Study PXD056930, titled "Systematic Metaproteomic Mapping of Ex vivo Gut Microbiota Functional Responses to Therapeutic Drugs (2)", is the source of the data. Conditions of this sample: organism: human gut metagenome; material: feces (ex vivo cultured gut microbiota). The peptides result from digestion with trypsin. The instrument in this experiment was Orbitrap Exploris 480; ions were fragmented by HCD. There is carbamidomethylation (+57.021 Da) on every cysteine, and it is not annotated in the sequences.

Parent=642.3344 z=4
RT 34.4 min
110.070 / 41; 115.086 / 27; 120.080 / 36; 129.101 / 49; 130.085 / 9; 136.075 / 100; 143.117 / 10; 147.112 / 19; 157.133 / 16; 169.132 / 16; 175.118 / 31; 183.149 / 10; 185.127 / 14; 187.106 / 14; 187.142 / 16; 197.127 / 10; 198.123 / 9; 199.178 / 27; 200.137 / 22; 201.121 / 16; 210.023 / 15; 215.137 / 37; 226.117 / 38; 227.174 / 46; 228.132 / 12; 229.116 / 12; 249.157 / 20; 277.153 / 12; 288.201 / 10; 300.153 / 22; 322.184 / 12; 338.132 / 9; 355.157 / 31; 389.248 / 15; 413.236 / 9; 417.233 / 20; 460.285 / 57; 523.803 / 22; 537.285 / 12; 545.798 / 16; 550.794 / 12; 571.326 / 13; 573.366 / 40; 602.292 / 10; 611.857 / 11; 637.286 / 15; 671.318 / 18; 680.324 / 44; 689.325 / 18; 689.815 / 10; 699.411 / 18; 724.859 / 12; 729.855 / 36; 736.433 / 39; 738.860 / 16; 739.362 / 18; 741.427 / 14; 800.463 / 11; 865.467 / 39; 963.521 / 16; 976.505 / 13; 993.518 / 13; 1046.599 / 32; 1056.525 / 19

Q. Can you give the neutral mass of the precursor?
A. Taking the proton mass 1.00728 off the m/z and then multiplying by 4 gives 2565.308 Da.

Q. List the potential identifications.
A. LPNTHLVM[Oxidation]HGSSSVPQEYLATIR
Conf.: 98%

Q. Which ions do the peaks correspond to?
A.
175.118,y1+
288.201,y2+
389.248,y3+
460.285,y4+
573.366,y5+
736.433,y6+
865.467,y7+
993.518,y8+
545.798,y9++
602.292,b11++
689.325,b13++
738.860,b14++
976.505,y8-NH3+
537.285,y9-NH3++
637.286,b12-NH3++
680.324,b13-H2O++
729.855,b14-H2O++
183.149,a2+
355.157,internal PQE
110.070,immonium H
136.075,immonium Y
739.362,b14++ 13C

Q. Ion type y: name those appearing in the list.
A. y1, y2, y3, y4, y5, y6, y7, y8 and y9.

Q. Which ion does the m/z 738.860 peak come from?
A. Peak at m/z 738.860, assigned b14++: the first 14 residues (LPNTHLVMHGSSSV), charge 2+.

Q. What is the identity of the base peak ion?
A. You are looking at immonium Y at m/z 136.075, which corresponds to the immonium ion of tyrosine.